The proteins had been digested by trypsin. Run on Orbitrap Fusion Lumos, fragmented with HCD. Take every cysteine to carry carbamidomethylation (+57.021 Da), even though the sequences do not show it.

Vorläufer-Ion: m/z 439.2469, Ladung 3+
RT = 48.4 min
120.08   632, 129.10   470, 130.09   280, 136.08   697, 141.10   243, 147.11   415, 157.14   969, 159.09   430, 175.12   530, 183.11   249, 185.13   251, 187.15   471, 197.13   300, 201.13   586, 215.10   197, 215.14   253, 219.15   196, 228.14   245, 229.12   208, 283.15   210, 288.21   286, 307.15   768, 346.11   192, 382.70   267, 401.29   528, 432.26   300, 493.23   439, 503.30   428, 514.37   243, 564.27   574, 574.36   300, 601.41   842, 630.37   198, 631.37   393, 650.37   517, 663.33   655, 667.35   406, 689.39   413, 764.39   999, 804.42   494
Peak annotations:
y1 +K	147.11
y5	574.36
y6 +N(deam)	689.39
y7 +D	804.42
b2 +AI	185.13
y1-H2O	129.10
y1-NH3	130.09
a2	157.14
Candidate: AIVDLDN(deam)GKIEK
Reliability: 90%
Mods: deamidation on N7; Cleavages seen: 5 of 11; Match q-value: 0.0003; Residues the ladder does not order: A1-I2, V3-L5, G8-E11